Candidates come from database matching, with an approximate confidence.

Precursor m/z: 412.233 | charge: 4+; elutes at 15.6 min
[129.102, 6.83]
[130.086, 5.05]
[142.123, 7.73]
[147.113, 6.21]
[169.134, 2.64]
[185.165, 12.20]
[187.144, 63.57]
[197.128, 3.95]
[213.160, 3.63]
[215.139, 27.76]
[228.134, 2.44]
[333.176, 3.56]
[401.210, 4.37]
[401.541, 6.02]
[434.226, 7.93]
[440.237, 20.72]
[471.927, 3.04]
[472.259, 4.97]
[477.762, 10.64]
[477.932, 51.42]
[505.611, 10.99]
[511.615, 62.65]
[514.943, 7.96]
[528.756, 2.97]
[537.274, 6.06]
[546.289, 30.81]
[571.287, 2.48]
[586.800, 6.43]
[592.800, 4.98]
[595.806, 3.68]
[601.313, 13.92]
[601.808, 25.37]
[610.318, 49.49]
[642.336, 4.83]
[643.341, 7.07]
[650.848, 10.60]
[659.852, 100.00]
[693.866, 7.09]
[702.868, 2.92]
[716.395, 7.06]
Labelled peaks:
147.113 → y1 +K
333.176 → y3 +GE
434.226 → y4 +T
571.287 → y5 +H
477.762 → y8++ +QRV
546.289 → y9++ +H
610.318 → y10++ +Q
659.852 → y11++ +V
440.237 → y11+++
716.395 → y12++ +L
477.932 → y12+++
511.615 → y13+++ +T
215.139 → b2 +IT
129.102 → y1-H2O
130.086 → y1-NH3
601.313 → y10-H2O++
601.808 → y10-NH3++
650.848 → y11-H2O++
197.128 → b2-H2O
187.144 → a2
185.165 → internal-LV-CO
213.160 → internal-LV
228.134 → internal-VQ
First choice: ITLVQHQRVHTGEK
Estimated confidence: high, 99%
Close rivals: -
Modifications: none
Neutral mass: 1644.903 Da
Order not fixed by the main ion series: Q7-V9, G12-E13

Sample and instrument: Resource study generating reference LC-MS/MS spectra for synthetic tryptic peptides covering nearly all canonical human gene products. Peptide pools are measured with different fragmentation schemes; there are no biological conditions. The sample: run type: standard. Fragmentation | HCD. No biological sample was used; the peptides were synthesised.